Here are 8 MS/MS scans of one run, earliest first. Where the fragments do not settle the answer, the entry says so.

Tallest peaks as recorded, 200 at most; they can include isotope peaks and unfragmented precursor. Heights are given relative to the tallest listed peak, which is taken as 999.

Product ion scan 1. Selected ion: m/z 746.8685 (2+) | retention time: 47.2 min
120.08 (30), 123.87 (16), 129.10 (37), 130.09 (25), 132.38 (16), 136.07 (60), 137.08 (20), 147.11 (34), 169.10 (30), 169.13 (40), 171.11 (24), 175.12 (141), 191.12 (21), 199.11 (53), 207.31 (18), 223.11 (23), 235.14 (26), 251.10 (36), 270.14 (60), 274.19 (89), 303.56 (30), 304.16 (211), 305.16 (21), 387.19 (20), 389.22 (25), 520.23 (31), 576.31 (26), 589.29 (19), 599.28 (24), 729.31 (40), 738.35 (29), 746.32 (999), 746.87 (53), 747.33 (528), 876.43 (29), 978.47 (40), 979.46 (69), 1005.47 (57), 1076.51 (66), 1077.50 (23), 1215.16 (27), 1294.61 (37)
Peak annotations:
y1 +R: 175.12
y2 +V: 274.19
y3 +D: 389.22
y5 +E[Methyl]G: 589.29
y8 +SVT: 876.43
y9 +E: 1005.47
y10 +A: 1076.51
y12 +AF: 1294.61
b2 +TP: 199.11
b3 +A: 270.14
b6-H2O: 599.28
a2: 171.11
prec-NH3++: 738.35
internal PA: 169.10
internal AESV: 387.19
imm F: 120.08
Assignment: TPAFAESVTE[Methyl]GDVR
Match confidence: 85%
Alternatives: something else (prob. 15%)
Modified residues: methylation on E10
Molecular formula: C64H101N17O24
Mass error: +1.3 ppm
Cleavages seen: 9 of 13
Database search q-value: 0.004
Protein: Dihydrolipoyllysine-residue succinyltransferase component of 2-oxoglutarate dehydrogenase complex, mitochondrial (DLST, P11179)

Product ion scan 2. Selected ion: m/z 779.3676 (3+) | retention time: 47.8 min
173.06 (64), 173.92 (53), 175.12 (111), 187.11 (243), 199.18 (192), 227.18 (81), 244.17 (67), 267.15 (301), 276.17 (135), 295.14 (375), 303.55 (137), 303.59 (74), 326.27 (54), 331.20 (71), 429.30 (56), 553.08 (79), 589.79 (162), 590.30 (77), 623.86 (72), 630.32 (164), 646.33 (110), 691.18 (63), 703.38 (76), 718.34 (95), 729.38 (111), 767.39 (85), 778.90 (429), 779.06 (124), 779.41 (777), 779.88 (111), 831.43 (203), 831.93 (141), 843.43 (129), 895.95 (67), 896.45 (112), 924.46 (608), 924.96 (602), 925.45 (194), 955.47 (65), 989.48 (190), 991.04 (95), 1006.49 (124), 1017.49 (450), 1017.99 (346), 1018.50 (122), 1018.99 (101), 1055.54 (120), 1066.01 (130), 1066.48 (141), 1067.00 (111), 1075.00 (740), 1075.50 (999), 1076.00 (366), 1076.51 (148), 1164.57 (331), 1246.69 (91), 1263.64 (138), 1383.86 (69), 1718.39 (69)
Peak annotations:
y1 +R: 175.12
y2 +T: 276.17
y10++: 589.79
y11++ +I: 646.33
y14++ +EQL: 831.43
y15++ +E: 895.95
y16++ +G: 924.46
y18++ +GE: 1017.49
y19++ +D: 1075.00
b2 +SV: 187.11
y19-H2O++: 1066.01
y19-NH3++: 1066.48
internal DG: 173.06
internal LI-CO: 199.18
internal LI: 227.18
y14++ M+1: 831.93
y15++ M+1: 896.45
y16++ M+1: 924.96
y18++ M+1: 1017.99
y18++ M+2: 1018.50
y18++ M+3: 1018.99
y19++ M+1: 1075.50
y19++ M+2: 1076.00
Assignment: SVDGEGEEQLISSSENRLETR with an M+1 precursor
Match confidence: 90%
Modified residues: none
Molecular formula: C93H155N29O41
Cleavages seen: 9 of 20
Protein: non-specific serine/threonine protein kinase (SLK, G3X696)

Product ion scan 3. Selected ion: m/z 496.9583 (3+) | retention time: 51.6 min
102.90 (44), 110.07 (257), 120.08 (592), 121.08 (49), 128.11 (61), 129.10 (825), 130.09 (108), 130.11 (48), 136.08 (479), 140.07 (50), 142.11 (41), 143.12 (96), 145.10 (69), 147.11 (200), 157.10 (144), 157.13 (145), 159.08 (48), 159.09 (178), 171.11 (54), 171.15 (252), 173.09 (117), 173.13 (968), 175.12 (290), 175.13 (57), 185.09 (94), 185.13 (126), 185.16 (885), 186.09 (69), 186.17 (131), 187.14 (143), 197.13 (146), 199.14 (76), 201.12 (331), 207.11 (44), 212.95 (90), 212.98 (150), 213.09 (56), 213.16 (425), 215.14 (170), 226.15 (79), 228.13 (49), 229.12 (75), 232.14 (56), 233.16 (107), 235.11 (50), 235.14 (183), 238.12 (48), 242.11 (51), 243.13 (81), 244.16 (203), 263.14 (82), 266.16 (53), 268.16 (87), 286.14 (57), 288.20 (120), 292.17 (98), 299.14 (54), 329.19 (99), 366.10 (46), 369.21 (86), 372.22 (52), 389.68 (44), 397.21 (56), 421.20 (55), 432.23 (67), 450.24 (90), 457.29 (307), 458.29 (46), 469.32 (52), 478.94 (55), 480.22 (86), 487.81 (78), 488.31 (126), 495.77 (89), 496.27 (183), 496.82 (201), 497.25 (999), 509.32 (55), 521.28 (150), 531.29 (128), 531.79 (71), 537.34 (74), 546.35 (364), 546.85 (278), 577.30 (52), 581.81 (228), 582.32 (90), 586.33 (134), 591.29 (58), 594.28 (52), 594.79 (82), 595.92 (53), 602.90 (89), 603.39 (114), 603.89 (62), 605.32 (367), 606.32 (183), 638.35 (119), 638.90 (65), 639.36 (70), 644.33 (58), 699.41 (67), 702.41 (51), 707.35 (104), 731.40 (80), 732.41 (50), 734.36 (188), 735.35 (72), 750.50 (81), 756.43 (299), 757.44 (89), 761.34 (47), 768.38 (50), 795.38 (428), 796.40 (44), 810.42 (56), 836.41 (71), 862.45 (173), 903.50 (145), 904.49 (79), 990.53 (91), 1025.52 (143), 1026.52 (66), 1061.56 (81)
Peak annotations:
y1 +K: 147.11
y4 +PGR: 457.29
y5 +E: 586.33
y6 +I: 699.41
y7 +G: 756.43
y8 +F: 903.50
y9 +S: 990.53
y10 +A: 1061.56
y10++: 531.29
y11++ +T: 581.81
y12++ +I: 638.35
b2 +LV: 213.16
y1-H2O: 129.10
y1-NH3: 130.09
a2: 185.16
internal GIEP: 397.21
imm F: 120.08
imm F M+1: 121.08
y1-H2O M+1: 130.11
a2 M+1: 186.17
y10++ M+1: 531.79
y7 M+1: 757.44
Assignment: LVITASFGIEPGRK with an M+1 precursor
Match confidence: 99%
Modified residues: none
Molecular formula: C68H114N18O19
Cleavages seen: 10 of 13
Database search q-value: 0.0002
Protein: Acyl-CoA synthetase short-chain family member 3, mitochondrial (ACSS3, A7MB45)

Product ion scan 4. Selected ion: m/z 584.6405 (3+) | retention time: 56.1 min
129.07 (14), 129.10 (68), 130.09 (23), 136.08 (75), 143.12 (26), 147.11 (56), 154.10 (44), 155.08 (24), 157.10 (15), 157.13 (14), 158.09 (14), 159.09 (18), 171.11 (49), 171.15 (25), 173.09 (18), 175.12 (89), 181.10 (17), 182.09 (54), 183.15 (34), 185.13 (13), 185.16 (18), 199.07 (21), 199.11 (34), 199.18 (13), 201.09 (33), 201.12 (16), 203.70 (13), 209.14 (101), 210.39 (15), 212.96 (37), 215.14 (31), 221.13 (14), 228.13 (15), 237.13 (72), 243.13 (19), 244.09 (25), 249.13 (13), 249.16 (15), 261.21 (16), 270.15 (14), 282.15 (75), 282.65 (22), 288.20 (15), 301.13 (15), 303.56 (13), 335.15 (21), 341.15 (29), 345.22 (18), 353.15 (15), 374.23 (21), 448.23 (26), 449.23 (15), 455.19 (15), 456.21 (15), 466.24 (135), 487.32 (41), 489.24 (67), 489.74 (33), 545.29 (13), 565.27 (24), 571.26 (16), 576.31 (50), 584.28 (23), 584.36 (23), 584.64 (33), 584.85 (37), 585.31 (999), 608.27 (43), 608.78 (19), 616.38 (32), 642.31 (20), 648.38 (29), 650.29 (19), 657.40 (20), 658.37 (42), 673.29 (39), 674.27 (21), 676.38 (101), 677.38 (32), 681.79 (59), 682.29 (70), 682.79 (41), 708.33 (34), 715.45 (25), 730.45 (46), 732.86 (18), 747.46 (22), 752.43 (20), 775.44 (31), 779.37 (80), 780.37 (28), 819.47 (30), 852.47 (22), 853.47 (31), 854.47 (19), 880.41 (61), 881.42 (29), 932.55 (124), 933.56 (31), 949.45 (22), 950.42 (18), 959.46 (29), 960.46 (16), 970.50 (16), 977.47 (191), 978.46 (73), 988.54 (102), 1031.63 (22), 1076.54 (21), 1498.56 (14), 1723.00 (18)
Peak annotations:
y1 +R: 175.12
y4 +FQD: 565.27
y5 +E[Methyl]: 708.33
y6 +A: 779.37
y7 +T: 880.41
y8 +P: 977.47
y8++: 489.24
y9 +V: 1076.54
b4: 353.15
b5 +I: 466.24
b6++ +P: 282.15
b7 +I: 676.38
b8 +V: 775.44
y1-NH3: 158.09
y8-H2O: 959.46
b4-H2O: 335.15
b5-H2O: 448.23
b7-H2O: 658.37
a7: 648.38
prec+++: 584.64
b6++ M+1: 282.65
b5-H2O M+1: 449.23
y8++ M+1: 489.74
b7 M+1: 677.38
y6 M+1: 780.37
y7 M+1: 881.42
y8-H2O M+1: 960.46
y8 M+1: 978.46
Assignment: HGGTIPIVPTAE[Methyl]FQDR
Match confidence: 90%
Modified residues: methylation on E12
Molecular formula: C78H122N22O24
Mass error: -0.3 ppm
Cleavages seen: 10 of 15
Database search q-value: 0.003
Protein: Glutamate dehydrogenase 1, mitochondrial (GLUD1, P00366)

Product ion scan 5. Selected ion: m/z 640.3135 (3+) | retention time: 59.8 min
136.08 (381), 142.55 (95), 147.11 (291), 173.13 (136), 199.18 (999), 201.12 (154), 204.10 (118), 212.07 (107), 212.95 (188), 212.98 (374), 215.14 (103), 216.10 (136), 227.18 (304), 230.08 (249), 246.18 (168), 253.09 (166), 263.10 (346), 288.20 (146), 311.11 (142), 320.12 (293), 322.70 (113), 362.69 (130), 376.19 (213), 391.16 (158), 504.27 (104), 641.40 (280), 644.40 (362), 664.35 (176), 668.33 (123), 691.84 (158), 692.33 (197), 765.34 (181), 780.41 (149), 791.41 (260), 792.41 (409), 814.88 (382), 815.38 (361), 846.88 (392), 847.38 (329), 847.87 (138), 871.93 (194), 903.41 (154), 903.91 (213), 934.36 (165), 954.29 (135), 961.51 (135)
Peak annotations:
y1 +K: 147.11
y2 +V: 246.18
y6: 644.40
y6++: 322.70
y12++: 691.84
y13++ +M[Oxidation]: 765.34
y14++ +Y: 846.88
y15++ +L: 903.41
b2 +IL: 227.18
b7: 934.36
y14-CH4SO++: 814.88
a2: 199.18
imm Y: 136.08
y14-CH4SO++ M+1: 815.38
y14++ M+1: 847.38
y15++ M+1: 903.91
Assignment: ILYM[Oxidation]MDEINNPSLTVK, carrying a sodium ion in place of a proton (+21.982 Da) at an undetermined site
Match confidence: 65%
Alternatives: ILYMM[Oxidation]DEINNPSLTVK plus a sodium ion in place of a proton (+21.982 Da), site not determined (prob. 20%)

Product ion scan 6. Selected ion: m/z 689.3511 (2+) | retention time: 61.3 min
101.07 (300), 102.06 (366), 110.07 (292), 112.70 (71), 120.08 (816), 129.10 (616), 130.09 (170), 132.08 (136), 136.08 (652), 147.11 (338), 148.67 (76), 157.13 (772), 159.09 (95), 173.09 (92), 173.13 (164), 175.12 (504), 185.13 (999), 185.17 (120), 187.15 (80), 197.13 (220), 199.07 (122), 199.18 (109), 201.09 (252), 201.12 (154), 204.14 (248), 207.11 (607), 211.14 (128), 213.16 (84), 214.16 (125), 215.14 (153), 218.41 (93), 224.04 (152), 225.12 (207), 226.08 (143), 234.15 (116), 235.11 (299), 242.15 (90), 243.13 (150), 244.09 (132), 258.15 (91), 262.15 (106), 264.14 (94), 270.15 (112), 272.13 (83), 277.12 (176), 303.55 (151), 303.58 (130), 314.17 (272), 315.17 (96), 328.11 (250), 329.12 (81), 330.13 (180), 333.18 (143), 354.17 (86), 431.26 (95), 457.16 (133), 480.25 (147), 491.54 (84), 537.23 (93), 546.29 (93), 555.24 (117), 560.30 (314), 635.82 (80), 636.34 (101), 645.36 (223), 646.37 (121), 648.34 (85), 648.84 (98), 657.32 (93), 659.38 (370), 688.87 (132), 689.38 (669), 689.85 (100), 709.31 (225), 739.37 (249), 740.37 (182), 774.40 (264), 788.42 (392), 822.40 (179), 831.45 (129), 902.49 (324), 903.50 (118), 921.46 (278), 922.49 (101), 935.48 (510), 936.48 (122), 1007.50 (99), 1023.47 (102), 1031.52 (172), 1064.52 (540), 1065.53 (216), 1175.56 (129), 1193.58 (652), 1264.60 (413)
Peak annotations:
y1 +R: 175.12
y3 +LE[Methyl]: 431.26
y4 +E: 560.30
y5 +V: 659.38
y6 +E: 788.42
y7 +F: 935.48
y8 +E: 1064.52
y9 +E: 1193.58
y10 +A: 1264.60
b2 +IA: 185.13
b3 +E: 314.17
y9-H2O: 1175.56
a2: 157.13
internal AEE: 330.13
imm E: 102.06
imm F: 120.08
y7 M+1: 936.48
y8 M+1: 1065.53
Assignment: IAEEFEVELE[Methyl]R
Match confidence: 80%
Alternatives: IAEEFEVE[Methyl]LER (prob. 5%); something else (prob. 15%)
Protein: Pyruvate carboxylase, mitochondrial (PC, Q29RK2)

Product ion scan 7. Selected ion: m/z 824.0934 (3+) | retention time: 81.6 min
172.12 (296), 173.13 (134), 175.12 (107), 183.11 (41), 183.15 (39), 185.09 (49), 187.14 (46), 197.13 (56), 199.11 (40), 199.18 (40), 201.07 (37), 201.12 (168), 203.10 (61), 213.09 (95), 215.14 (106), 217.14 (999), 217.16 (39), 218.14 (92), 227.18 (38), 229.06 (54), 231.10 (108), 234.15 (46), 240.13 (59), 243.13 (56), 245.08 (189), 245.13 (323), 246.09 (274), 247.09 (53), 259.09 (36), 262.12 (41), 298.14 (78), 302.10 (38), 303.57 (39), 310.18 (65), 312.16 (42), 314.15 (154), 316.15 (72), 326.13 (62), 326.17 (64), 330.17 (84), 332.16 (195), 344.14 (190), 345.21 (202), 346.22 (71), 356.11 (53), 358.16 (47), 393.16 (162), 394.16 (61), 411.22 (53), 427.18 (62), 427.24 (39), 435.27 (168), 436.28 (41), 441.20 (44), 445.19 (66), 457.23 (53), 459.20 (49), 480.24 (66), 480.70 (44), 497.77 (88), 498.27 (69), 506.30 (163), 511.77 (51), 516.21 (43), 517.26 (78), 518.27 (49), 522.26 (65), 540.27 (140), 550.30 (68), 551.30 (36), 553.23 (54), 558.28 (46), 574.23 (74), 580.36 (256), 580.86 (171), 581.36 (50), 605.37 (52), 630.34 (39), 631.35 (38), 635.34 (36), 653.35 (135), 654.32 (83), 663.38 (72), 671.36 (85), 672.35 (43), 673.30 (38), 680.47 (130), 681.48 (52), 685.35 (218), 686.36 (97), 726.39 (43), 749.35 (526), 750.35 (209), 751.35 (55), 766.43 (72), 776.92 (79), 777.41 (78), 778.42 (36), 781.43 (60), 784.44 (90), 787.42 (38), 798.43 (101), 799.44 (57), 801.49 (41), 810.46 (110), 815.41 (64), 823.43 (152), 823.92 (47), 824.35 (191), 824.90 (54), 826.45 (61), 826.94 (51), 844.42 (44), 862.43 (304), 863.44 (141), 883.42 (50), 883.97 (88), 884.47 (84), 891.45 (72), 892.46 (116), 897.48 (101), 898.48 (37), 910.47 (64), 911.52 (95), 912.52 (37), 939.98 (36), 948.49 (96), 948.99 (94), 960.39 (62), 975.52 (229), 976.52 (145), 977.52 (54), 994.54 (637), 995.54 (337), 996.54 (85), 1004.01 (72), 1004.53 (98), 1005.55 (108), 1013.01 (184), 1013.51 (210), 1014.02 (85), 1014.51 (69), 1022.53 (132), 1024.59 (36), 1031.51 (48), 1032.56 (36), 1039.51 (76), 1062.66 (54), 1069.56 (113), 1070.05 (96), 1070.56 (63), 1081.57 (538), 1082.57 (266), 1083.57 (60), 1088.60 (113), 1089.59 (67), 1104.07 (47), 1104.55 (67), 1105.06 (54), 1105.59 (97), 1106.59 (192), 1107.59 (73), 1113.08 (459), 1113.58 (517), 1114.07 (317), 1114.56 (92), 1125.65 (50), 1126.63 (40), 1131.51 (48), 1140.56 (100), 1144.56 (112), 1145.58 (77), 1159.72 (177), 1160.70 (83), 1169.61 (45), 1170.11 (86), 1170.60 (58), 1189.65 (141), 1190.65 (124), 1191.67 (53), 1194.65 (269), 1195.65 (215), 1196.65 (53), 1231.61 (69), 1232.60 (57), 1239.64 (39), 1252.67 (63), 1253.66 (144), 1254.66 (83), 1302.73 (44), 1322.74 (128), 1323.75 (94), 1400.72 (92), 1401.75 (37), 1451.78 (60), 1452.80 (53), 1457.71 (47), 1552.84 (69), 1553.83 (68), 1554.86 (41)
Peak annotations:
y1 +R: 175.12
y3 +LF: 435.27
y4 +D: 550.30
y5 +I: 663.38
y6 +F: 810.46
y7 +S: 897.48
y8 +P: 994.54
y8++: 497.77
y9 +S: 1081.57
y10 +L: 1194.65
y11 +K: 1322.74
y12 +E: 1451.78
y12++: 726.39
y13 +T: 1552.84
y13++: 776.92
y14++ +V: 826.45
y15++ +D: 883.97
y16++ +E: 948.49
y17++ +E: 1013.01
y18++ +L: 1069.56
y19++ +S: 1113.08
y20++ +L: 1169.61
b2 +ML: 245.13
b3 +S: 332.16
y16-NH3++: 939.98
y17-H2O++: 1004.01
y19-H2O++: 1104.07
y19-NH3++: 1104.55
b3-H2O: 314.15
b4-H2O: 427.24
b13-H2O: 1457.71
a2: 217.14
internal DVT-H2O: 298.14
internal SLE-H2O: 312.16
internal DVT: 316.15
internal EDV-H2O: 326.13
internal SLE: 330.17
internal EDV: 344.14
a2 M+1: 218.14
y3 M+1: 436.28
y8++ M+1: 498.27
y4 M+1: 551.30
y14++ M+1: 826.94
y15++ M+1: 884.47
y7 M+1: 898.48
y16++ M+1: 948.99
y8 M+1: 995.54
y8 M+2: 996.54
y17++ M+1: 1013.51
y17++ M+2: 1014.02
y18++ M+1: 1070.05
y18++ M+2: 1070.56
y9 M+1: 1082.57
y9 M+2: 1083.57
y19-NH3++ M+1: 1105.06
y19++ M+1: 1113.58
y19++ M+2: 1114.07
y20++ M+1: 1170.11
y20++ M+2: 1170.60
y10 M+1: 1195.65
y10 M+2: 1196.65
y11 M+1: 1323.75
Assignment: MLSLEEDVTEKLSPSFIDLFR with an M+1 precursor
Match confidence: 99%
Modified residues: none
Molecular formula: C111H177N25O36S
Cleavages seen: 19 of 20
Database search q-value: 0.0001
Protein: Solute carrier family 22 member 1 (SLC22A1, A7MBE0)

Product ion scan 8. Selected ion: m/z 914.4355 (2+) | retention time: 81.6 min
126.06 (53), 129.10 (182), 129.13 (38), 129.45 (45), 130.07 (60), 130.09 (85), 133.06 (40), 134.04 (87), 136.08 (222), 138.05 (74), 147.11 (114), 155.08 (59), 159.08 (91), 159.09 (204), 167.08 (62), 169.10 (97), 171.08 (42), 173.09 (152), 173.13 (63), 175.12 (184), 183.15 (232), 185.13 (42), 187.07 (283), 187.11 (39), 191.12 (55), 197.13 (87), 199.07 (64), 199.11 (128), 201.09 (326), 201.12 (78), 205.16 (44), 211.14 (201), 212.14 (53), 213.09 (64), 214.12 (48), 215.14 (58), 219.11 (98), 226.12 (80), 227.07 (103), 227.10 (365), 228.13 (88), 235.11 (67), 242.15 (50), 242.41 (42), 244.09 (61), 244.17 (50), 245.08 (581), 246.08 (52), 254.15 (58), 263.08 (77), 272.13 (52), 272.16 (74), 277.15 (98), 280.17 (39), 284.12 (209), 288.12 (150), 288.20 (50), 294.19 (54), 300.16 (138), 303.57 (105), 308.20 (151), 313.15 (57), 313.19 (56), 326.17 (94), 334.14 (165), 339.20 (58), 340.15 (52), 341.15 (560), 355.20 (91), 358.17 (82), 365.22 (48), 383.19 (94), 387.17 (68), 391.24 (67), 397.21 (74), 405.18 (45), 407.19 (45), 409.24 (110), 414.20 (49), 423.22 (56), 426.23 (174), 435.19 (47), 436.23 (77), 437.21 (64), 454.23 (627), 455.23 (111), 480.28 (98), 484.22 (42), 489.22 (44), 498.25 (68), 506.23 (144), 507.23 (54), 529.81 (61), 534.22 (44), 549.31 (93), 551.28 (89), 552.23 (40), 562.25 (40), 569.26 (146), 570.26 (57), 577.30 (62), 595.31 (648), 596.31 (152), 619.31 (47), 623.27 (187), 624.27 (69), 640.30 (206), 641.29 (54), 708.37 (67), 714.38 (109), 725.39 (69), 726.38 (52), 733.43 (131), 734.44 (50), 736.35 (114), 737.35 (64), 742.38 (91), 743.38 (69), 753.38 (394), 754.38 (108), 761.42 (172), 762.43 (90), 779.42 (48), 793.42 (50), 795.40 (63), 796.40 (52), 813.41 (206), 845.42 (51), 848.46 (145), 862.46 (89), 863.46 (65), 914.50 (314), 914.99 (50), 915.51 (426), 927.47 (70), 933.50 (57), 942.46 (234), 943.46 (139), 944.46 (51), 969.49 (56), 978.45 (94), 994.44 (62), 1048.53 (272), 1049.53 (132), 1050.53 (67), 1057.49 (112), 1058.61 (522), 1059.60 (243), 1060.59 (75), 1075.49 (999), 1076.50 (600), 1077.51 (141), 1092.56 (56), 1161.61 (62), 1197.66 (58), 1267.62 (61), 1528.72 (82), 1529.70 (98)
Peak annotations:
y1 +D: 134.04
y2 +E: 263.08
y9: 978.45
y10 +P: 1075.49
y14: 1528.72
b2 +DA: 187.07
b3 +I: 300.16
b4 +P: 397.21
b6 +EN: 640.30
b7 +L: 753.38
b11: 1161.61
y2-H2O: 245.08
y10-H2O: 1057.49
b6-NH3: 623.27
b7-NH3: 736.35
a2: 159.08
a3: 272.16
a7: 725.39
internal TAD: 288.12
internal LPP: 308.20
internal PEN: 341.15
internal ADFA: 405.18
internal PPLT: 409.24
internal TADF: 435.19
internal IPEN: 454.23
internal PPLTA: 480.28
internal PLTAD: 498.25
internal PPLTAD: 595.31
y2-H2O M+1: 246.08
internal IPEN M+1: 455.23
internal PPLTAD M+1: 596.31
b6-NH3 M+1: 624.27
b7-NH3 M+1: 737.35
b7 M+1: 754.38
y10 M+1: 1076.50
y10 M+2: 1077.51
Assignment: DAIPENLPPLTADFAED
Match confidence: 99%
Modified residues: none
Molecular formula: C81H122N18O30
Mass error: -0.5 ppm
Cleavages seen: 9 of 16
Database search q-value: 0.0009
Protein: Albumin (ALB, P02769)
Termini: one end was not made by the enzyme

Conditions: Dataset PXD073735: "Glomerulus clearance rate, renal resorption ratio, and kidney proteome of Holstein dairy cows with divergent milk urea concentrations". Species of origin: Bos taurus. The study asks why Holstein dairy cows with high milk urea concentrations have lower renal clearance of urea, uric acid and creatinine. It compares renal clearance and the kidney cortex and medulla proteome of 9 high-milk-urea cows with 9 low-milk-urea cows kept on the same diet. Sample details: strain: German Holstein; material: kidney cortex and medulla; medium: total mixed ration, 15% crude protein. Cleaved with trypsin. Data acquired on Q Exactive HF.